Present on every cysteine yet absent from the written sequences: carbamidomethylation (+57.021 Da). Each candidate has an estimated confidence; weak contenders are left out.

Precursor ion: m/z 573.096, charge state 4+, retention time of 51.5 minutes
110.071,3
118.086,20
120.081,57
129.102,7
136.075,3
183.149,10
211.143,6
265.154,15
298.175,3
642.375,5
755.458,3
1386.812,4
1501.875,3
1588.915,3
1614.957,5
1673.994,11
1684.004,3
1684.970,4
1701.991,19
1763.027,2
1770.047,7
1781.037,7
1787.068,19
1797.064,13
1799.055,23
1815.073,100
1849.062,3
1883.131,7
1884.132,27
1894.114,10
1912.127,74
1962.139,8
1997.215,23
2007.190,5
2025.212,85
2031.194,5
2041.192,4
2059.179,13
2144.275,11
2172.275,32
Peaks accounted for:
m/z 118.086: y1+
m/z 265.154: y2+
m/z 642.375: b5+
m/z 755.458: b6+
m/z 1501.875: b13+
m/z 1588.915: b14+
m/z 1701.991: b15+
m/z 1815.073: b16+
m/z 1912.127: b17+
m/z 2025.212: b18+
m/z 2172.275: b19+
m/z 1386.812: b12-H2O+
m/z 1684.970: b15-NH3+
m/z 1797.064: b16-H2O+
m/z 1894.114: b17-H2O+
m/z 2007.190: b18-H2O+
m/z 1673.994: a15+
m/z 1787.068: a16+
m/z 1884.132: a17+
m/z 1997.215: a18+
m/z 2144.275: a19+
m/z 183.149: int IP-CO
m/z 211.143: int IP
m/z 298.175: int PSL
m/z 110.071: immonium H
m/z 120.081: immonium F
Candidates, best first:
1. MLRQIIGQAKKHPSLIPLFV, probability 0.90
Mods: none | Formula: C107H181N29O24S | Intensity explained: 86% | Bond coverage: 9 of 19 | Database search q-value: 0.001 | Protein match: Cytochrome c oxidase subunit NDUFA4 (NDUFA4, O00483) | Taxon: Homo sapiens | Residues the ladder does not order: M1-I5, G7-P13

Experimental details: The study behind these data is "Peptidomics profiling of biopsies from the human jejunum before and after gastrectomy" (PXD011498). The sample analysed here came from Homo sapiens. Biopsies were homogenised in 6 M guanidine HCl, proteins were precipitated with 80% acetonitrile, and peptides were cleaned by HLB micro-elution SPE, then reduced and alkylated. Nano/normal-flow LC-MS/MS ran on a Q Exactive Plus with data-dependent acquisition; peptides were identified in Peaks. Sample details: material: jejunum biopsy tissue; extract: peptides, guanidine HCl homogenate, acetonitrile precipitation, HLB solid phase extraction, reduced and alkylated. The spectra come from peptides that were not subjected to protease digestion.